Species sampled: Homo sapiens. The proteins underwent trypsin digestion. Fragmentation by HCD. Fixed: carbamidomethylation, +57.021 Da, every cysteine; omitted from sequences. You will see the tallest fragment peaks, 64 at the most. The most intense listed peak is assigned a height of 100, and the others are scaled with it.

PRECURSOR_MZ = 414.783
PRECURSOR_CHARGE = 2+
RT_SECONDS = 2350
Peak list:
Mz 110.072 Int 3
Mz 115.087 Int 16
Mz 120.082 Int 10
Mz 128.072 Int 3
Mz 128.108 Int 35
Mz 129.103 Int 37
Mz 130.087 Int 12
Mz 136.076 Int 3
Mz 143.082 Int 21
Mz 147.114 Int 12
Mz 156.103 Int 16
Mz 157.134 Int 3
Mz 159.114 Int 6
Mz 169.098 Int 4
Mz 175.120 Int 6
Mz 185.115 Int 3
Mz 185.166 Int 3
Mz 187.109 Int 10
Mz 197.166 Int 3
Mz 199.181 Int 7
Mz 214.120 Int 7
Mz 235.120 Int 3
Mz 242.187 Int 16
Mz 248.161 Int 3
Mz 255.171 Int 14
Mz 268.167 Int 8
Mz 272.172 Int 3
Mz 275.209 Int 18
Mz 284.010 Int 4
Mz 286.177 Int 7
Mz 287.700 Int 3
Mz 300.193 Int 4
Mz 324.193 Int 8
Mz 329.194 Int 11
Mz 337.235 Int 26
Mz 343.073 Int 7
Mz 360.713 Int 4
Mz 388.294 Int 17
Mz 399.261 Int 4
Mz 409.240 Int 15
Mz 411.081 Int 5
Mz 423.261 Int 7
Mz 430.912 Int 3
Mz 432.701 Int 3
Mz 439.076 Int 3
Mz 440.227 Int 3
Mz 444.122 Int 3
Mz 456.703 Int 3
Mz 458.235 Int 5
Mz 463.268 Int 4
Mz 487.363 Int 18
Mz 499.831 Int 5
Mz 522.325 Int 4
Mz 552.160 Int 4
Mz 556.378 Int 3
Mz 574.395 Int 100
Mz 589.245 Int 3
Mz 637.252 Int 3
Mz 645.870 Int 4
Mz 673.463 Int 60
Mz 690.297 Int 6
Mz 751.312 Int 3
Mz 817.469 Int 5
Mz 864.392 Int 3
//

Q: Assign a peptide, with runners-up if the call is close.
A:
* (ac)-LVSVLKK, probability 99%

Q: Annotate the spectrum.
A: y5 (574.395); y6 (673.463); y1-H2O (129.103); a1 (128.108); y6^2 (337.235); y4 (487.363); y2 (275.209); y3 (388.294); LK internal (242.187); b1 (156.103); b2 (255.171); y1-NH3 (130.087); y1 (147.114); VS internal (187.109); b3-H2O (324.193); VSV-H2O internal (268.167); b4-H2O (423.261); VSV internal (286.177); VS-CO internal (159.114); VS-H2O internal (169.098); VSVL internal (399.261); SVL internal (300.193); y5^2 (287.700)

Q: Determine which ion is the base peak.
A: m/z 574.395 = y5; the last 5 residues (SVLKK), charge 1+.